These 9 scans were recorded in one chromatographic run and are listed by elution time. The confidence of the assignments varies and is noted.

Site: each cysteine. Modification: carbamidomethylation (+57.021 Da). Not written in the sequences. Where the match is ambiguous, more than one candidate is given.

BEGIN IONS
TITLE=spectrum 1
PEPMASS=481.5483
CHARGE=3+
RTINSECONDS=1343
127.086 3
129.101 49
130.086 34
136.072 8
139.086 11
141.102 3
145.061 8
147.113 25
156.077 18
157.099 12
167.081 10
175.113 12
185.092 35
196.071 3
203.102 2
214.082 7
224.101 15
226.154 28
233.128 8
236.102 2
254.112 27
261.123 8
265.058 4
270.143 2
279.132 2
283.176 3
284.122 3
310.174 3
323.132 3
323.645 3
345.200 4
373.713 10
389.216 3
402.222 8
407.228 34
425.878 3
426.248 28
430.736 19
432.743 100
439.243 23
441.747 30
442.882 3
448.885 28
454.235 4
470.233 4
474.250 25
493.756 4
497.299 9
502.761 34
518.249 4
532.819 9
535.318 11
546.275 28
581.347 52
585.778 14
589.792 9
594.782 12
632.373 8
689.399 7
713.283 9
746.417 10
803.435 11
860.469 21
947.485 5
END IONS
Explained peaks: 129.101 = y1-H2O | 130.086 = y1-NH3 | 145.061 = int(SG) | 147.113 = y1 | 167.081 = b2-H3PO4 | 185.092 = int(PS) | 226.154 = int(PK) | 233.128 = int(PY-CO) | 254.112 = b3-H3PO4 | 261.123 = int(PY) | 265.058 = b2 | 283.176 = int(GPK) | 310.174 = y2 | 345.200 = y6^2 | 373.713 = y7^2 | 389.216 = y3-H2O | 402.222 = y8^2 | 407.228 = y3 | 425.878 = y14^3 | 430.736 = y9^2 | 448.885 = precursor-H3PO4^3 | 474.250 = y10^2 | 493.756 = y11-H2O^2 | 502.761 = y11^2 | 518.249 = b13-H3PO4^2 | 535.318 = y4 | 546.275 = y12^2 | 589.792 = y13^2 | 632.373 = y5 | 689.399 = y6 | 713.283 = b10-H3PO4 | 746.417 = y7 | 803.435 = y8 | 860.469 = y9 | 947.485 = y10
Peptide call: S[Phospho]PSSGSGGGGPKPYK - very strong

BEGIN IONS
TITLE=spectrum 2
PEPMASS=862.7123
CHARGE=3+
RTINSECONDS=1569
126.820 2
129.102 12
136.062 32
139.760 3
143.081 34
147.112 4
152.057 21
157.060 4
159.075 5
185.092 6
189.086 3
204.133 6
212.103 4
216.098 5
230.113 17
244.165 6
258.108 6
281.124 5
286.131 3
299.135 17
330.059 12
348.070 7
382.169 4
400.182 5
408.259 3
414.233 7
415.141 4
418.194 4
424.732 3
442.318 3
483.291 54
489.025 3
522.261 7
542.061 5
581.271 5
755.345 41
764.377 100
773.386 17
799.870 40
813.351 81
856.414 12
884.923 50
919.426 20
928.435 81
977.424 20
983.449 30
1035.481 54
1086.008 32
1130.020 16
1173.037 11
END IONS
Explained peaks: 129.102 = y1-H2O | 143.081 = b2 | 147.112 = y1 | 204.133 = y2 | 212.103 = b3-H2O | 230.113 = b3 | 299.135 = b4-H2O | 400.182 = b5-H2O | 418.194 = b5 | 483.291 = y5-H3PO4 | 581.271 = y5 | 799.870 = y15-H3PO4^2 | 856.414 = y16-H3PO4^2 | 884.923 = y17-H3PO4^2 | 928.435 = y18-H3PO4^2 | 977.424 = y18^2 | 1130.020 = y22-H3PO4^2
Peptide call: AASSTSQSGLSNSSHNCSNKPS[Phospho]IGK - strong

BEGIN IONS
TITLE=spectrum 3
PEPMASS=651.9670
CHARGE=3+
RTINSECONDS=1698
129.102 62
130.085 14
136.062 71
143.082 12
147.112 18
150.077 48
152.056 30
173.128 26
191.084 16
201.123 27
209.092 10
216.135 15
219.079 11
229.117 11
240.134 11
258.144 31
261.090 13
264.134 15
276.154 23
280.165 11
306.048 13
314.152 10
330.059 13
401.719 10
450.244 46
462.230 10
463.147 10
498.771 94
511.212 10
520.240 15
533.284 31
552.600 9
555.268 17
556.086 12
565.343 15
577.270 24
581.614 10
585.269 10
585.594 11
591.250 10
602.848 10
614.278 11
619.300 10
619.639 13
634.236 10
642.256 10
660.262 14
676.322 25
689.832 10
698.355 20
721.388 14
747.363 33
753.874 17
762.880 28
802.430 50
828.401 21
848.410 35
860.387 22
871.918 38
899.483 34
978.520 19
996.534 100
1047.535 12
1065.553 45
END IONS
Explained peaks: 129.102 = y1-H2O | 130.085 = y1-NH3 | 147.112 = y1 | 173.128 = a2 | 191.084 = int(SM-CO) | 201.123 = b2 | 216.135 = int(SK) | 219.079 = int(SM) | 258.144 = y2-H2O | 261.090 = int(ME) | 276.154 = y2 | 314.152 = b3-H2O | 401.719 = y7^2 | 450.244 = y8^2 | 463.147 = int(SMED) | 498.771 = y9^2 | 533.284 = y10-H3PO4^2 | 689.832 = y12^2 | 698.355 = y13-H3PO4^2 | 762.880 = y14-H3PO4^2 | 802.430 = y7 | 828.401 = y15-H3PO4^2 | 860.387 = b8-H3PO4 | 871.918 = y16-H3PO4^2 | 899.483 = y8 | 978.520 = y9-H2O | 996.534 = y9 | 1065.553 = y10-H3PO4
Peptide call: LSMEDSKS[Phospho]PPPKATEEK - very strong

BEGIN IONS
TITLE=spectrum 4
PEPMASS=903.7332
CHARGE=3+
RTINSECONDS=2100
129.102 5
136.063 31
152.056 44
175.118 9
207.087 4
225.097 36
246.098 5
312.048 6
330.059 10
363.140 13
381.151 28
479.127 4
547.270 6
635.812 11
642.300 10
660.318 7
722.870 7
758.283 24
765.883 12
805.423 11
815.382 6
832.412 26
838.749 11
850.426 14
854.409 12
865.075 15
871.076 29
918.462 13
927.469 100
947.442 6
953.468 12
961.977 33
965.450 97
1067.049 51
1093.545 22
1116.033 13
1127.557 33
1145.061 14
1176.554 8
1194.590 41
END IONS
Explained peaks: 175.118 = y1 | 207.087 = b2-H2O | 225.097 = b2 | 381.151 = b4-H3PO4 | 479.127 = b4 | 547.270 = y10^2 | 722.870 = y13^2 | 758.283 = b7-H3PO4 | 850.426 = y16^2 | 871.076 = precursor-H3PO4^3 | 918.462 = y18-H2O^2 | 927.469 = y18^2 | 947.442 = y9-H2O | 961.977 = y19-H3PO4^2 | 965.450 = y9 | 1067.049 = y21-H3PO4^2 | 1093.545 = y10 | 1116.033 = y21^2 | 1194.590 = y11
Peptide call: HSSS[Phospho]PLS[Phospho]PGGPTHLTKPTTTSSSER - moderate; HSS[Phospho]SPLS[Phospho]PGGPTHLTKPTTTSSSER - very weak
The fragments leave the site open.

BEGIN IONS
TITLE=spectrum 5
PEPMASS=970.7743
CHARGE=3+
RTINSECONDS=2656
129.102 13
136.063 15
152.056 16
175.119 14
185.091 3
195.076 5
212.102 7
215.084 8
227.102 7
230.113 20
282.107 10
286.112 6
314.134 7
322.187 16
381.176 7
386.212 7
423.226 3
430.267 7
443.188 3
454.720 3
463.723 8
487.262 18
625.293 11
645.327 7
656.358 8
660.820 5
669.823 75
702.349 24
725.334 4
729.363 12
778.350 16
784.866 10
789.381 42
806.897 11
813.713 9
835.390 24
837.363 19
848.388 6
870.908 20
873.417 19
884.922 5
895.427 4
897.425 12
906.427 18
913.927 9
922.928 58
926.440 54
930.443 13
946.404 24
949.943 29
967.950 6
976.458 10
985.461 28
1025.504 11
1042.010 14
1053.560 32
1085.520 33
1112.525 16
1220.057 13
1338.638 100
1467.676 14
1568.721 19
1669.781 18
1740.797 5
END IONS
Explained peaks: 175.119 = y1 | 185.091 = int(PS) | 212.102 = b2-H2O | 227.102 = int(EP) | 230.113 = b2 | 314.134 = int(PES) | 443.188 = b5-H3PO4 | 454.720 = y9-H2O^2 | 463.723 = y9^2 | 487.262 = y4 | 645.327 = y6 | 660.820 = y13-H2O^2 | 669.823 = y13^2 | 702.349 = y7 | 725.334 = y14-H2O^2 | 784.866 = y15^2 | 789.381 = y8 | 835.390 = y16^2 | 870.908 = y17^2 | 897.425 = y18-H2O^2 | 906.427 = y18^2 | 926.440 = y9 | 949.943 = y19^2 | 976.458 = y20-H2O^2 | 985.461 = y20^2 | 1025.504 = y10 | 1042.010 = y21^2 | 1085.520 = y22^2 | 1338.638 = y13 | 1467.676 = y14 | 1568.721 = y15 | 1669.781 = y16 | 1740.797 = y17
Peptide call: TQS[Phospho]GSSLSLASAATTEPESVHSGGTPSQR - weak; TQSGS[Phospho]SLSLASAATTEPESVHSGGTPSQR - very weak; TQSGSS[Phospho]LSLASAATTEPESVHSGGTPSQR - very weak
The fragments leave the site open.

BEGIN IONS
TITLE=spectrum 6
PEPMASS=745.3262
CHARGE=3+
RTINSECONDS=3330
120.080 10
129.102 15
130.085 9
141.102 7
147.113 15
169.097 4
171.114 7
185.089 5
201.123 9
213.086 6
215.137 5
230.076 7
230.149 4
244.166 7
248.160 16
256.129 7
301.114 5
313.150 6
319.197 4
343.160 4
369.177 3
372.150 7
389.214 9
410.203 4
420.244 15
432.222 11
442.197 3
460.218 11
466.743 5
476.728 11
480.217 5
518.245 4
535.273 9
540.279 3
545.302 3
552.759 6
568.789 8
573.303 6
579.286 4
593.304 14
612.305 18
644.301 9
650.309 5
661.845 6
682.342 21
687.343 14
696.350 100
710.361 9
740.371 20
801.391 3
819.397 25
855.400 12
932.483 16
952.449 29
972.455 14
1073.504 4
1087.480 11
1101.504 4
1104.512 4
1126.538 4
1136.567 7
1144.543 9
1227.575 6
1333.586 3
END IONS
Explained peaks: 120.080 = F immonium | 129.102 = y1-H2O | 130.085 = y1-NH3 | 147.113 = y1 | 171.114 = b2 | 230.076 = int(GGD) | 301.114 = int(GGDA) | 343.160 = b4 | 389.214 = y4 | 476.728 = y9^2 | 518.245 = y10-H3PO4^2 | 593.304 = y6 | 740.371 = y7 | 855.400 = y8 | 952.449 = y9 | 1101.504 = b12
Peptide call: IGGDAATTVNNST[Phospho]PDFGFGGQK - moderate; IGGDAATTVNNS[Phospho]TPDFGFGGQK - very weak
The fragments leave the site open.

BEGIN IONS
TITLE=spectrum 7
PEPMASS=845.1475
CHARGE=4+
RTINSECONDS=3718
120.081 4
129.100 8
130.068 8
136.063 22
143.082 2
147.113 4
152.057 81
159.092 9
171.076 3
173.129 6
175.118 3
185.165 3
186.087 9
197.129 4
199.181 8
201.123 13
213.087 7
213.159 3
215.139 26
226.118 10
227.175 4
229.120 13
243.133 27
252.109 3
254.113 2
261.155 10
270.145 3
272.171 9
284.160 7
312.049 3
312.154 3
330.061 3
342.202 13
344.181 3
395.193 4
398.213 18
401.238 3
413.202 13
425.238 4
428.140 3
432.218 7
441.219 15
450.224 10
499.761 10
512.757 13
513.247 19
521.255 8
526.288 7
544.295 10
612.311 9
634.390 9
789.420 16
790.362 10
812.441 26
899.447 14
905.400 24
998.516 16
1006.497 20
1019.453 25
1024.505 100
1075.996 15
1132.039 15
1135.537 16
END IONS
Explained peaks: 129.100 = y1-H2O | 147.113 = y1 | 173.129 = int(SI-CO) | 185.165 = int(VI-CO) | 186.087 = int(GQ) | 199.181 = int(II-CO) | 201.123 = int(SI) | 213.087 = int(PD) | 213.159 = int(VI) | 215.139 = a2 | 226.118 = int(QP) | 227.175 = int(II) | 243.133 = b2 | 252.109 = int(HN) | 261.155 = y2 | 342.202 = int(IID) | 344.181 = b3 | 398.213 = y3 | 401.238 = int(STVI) | 413.202 = b4-H2O | 512.757 = y9^2 | 513.247 = y4 | 526.288 = b5-H2O | 544.295 = b5 | 612.311 = y5 | 790.362 = y14-H3PO4^2 | 899.447 = b9-H2O | 905.400 = y16-H3PO4^2 | 998.516 = b10-H2O | 1006.497 = y9-H2O | 1019.453 = y18-H3PO4^2 | 1024.505 = y9 | 1075.996 = y19-H3PO4^2 | 1135.537 = y10-NH3
Peptide call: IETSIGQSTVIIDLTEDS[Phospho]NEQPDSLVDHNK - strong; IETSIGQSTVIIDLT[Phospho]EDSNEQPDSLVDHNK - very weak
The fragments leave the site open.

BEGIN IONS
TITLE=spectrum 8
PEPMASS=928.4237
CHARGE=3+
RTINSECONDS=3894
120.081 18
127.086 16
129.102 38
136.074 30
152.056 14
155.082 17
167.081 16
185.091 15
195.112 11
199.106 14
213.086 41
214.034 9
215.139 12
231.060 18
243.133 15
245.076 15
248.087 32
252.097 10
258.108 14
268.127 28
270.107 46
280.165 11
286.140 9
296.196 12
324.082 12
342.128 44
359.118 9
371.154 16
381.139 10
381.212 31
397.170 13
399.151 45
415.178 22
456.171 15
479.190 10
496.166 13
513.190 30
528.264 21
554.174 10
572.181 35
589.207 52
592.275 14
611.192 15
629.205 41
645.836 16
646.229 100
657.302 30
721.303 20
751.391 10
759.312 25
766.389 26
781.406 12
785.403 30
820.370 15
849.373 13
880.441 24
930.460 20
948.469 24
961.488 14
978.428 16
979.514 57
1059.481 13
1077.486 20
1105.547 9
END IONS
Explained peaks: 127.086 = int(GP-CO) | 136.074 = Y immonium | 155.082 = int(GP) | 167.081 = int(PS-H2O) | 185.091 = int(PS) | 199.106 = b2 | 213.086 = int(PD) | 215.139 = int(LE-CO) | 231.060 = y2-NH3 | 243.133 = int(LE) | 245.076 = int(DE) | 248.087 = y2 | 258.108 = int(EQ) | 268.127 = b3-H3PO4 | 270.107 = int(GPD) | 286.140 = int(PST) | 342.128 = int(PDE) | 359.118 = y3-H2O | 381.212 = b4-H3PO4 | 399.151 = int(GPDE) | 415.178 = int(PSTE) | 456.171 = int(PDEN) | 479.190 = b4 | 528.264 = int(PSTEL) | 572.181 = y5-NH3 | 589.207 = y5 | 592.275 = b5 | 629.205 = y6-NH3 | 646.229 = y6 | 657.302 = int(PSTELE) | 721.303 = b6 | 751.391 = b7-H3PO4 | 759.312 = y7 | 849.373 = b7 | 880.441 = b8-H3PO4 | 978.428 = b8 | 979.514 = b9-H3PO4 | 1059.481 = b9-H2O | 1077.486 = b9
Peptide call: TPS[Phospho]LLEQEVKPSTELEYLGPDEND - moderate; T[Phospho]PSLLEQEVKPSTELEYLGPDEND - very weak
The fragments leave the site open.

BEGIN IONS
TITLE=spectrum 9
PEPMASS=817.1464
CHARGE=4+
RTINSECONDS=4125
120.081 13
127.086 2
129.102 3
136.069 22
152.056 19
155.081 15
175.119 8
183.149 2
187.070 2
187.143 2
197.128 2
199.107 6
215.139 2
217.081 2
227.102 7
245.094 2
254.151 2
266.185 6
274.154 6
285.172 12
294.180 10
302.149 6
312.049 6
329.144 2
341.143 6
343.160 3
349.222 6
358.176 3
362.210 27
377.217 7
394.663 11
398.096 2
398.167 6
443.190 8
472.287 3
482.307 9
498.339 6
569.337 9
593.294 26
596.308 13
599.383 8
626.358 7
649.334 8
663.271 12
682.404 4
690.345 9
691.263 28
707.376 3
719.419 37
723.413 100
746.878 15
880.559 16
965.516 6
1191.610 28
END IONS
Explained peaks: 120.081 = F immonium | 127.086 = int(PG-CO) | 155.081 = int(PG) | 175.119 = y1 | 197.128 = int(PV) | 199.107 = int(PE-CO) | 217.081 = b2 | 227.102 = int(PE) | 285.172 = y5^2 | 294.180 = int(PPV) | 302.149 = int(PGF) | 341.143 = int(PEN) | 358.176 = int(PPY) | 362.210 = y7^2 | 398.096 = b3 | 398.167 = int(PENG) | 472.287 = y4 | 569.337 = y5 | 593.294 = b6-H3PO4 | 596.308 = y12^2 | 626.358 = y6 | 649.334 = int(PPPPPY) | 663.271 = a6 | 690.345 = b7-H3PO4 | 691.263 = b6 | 723.413 = y7 | 746.878 = y15^2 | 965.516 = y10 | 1191.610 = y12
Peptide call: SET[Phospho]PPVPPPPPYLASYPGFPENGAPGPPISR - strong; S[Phospho]ETPPVPPPPPYLASYPGFPENGAPGPPISR - very weak
The fragments leave the site open.

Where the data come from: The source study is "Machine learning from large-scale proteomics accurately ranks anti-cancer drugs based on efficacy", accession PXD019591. Sample organism: Homo sapiens. Digestion of the proteins employed trypsin. For these measurements the instrument was Q Exactive Plus.